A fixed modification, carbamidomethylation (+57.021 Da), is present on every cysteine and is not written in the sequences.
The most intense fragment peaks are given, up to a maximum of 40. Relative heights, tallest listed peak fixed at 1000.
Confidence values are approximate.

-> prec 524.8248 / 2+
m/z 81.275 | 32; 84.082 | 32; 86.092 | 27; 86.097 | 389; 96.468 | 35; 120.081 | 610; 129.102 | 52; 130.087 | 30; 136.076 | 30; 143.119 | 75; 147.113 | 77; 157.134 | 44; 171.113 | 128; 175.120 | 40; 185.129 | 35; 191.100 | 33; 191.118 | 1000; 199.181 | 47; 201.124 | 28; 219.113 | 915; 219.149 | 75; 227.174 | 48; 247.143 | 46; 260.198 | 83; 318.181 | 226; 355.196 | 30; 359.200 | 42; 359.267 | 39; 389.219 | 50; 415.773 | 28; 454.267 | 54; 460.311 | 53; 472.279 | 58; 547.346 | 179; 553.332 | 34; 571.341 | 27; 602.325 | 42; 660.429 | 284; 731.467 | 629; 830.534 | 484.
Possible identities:
- AFVALSTVLK	confident
Modified residues: none | Elemental formula: C50H85N11O13 | Intensity explained: 91% | Cleavages seen: 8 of 9 | From protein: Tin-44 (WBGene00278345, A0A2A6CCQ9) | Location: 633-642 | Protein's organism: Pristionchus pacificus
Peak assignments: 84.082 = immonium K-NH3; 86.097 = immonium L/I; 120.081 = immonium F; 129.102 = y1-H2O; 130.087 = y1-NH3; 143.119 = VA-CO internal; 147.113 = y1; 157.134 = AL-CO internal; 171.113 = VA internal; 185.129 = AL internal; 191.118 = a2; 201.124 = LS internal; 219.113 = b2; 219.149 = FV-CO internal; 247.143 = FV internal; 260.198 = y2; 318.181 = b3; 359.267 = y3; 389.219 = b4; 415.773 = y8^2; 460.311 = y4; 547.346 = y5; 660.429 = y6; 731.467 = y7; 830.534 = y8

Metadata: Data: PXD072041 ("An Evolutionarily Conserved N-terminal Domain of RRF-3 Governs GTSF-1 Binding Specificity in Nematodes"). The study's record names Caenorhabditis briggsae and Pristionchus pacificus. Sample details: material: whole animals (gravid adults); genotype: wild type; treatment: IgG control (rabbit IgG); time: adult; extract: immunoprecipitation. Peptides were generated by digestion with trypsin. Fragmentation by HCD; spectra measured on Q Exactive Plus.